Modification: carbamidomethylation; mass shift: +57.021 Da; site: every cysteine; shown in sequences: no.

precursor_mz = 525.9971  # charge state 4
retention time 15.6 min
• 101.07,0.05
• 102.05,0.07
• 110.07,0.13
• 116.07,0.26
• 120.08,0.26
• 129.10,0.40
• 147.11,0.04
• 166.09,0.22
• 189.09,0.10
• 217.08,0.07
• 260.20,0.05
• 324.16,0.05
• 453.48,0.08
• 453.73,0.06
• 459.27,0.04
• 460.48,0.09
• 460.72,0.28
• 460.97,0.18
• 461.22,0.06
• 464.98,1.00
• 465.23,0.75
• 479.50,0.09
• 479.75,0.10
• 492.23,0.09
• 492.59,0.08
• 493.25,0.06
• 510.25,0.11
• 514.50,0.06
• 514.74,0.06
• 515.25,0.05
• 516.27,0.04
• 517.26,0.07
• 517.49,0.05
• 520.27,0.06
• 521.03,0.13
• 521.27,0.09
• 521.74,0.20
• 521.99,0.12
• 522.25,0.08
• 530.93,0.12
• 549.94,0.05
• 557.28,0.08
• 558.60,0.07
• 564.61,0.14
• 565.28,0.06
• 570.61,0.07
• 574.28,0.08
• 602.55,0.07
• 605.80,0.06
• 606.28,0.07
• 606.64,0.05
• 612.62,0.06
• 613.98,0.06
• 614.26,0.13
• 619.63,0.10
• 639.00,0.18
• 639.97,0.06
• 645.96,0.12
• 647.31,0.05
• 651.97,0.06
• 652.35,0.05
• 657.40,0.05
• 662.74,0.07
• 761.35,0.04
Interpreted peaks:
mz,ion
166.09,y(1)
510.25,y(4)
647.31,y(5)
324.16,y(5)^2+
761.35,y(6)
619.63,y(16)^3+
464.98,y(16)^4+
614.26,b(11)^2+
645.96,b(17)^3+
492.23,y(4)-H2O
102.05,a(1)
217.08,a(2)
521.74,precursor-NH3^4+
101.07,Imm-Q
110.07,Imm-H
120.08,Imm-F
465.23,y(16)^4+ iso1
521.99,precursor-NH3^4+ iso1
Interpretation: EDPRQNRGGGCINHKDTF, probability 90%
PTMs: only the fixed ones; Calculated monoisotopic mass: 2099.9555 Da; Cleavages seen: 6 of 17; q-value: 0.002; Source protein: Calpain-5 (CAPN5, O15484); Location: 367-384; Observed mass: 2099.959 Da; Order not fixed by the main ion series: E1-D2, P3-C11, K15-T17

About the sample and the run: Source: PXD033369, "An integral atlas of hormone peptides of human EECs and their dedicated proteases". The sample analysed here came from Homo sapiens. Conditions of this sample: genotype: CPE knockout. Which protease was used? None; the peptides were measured undigested. Spectrometer: Orbitrap Exploris 480.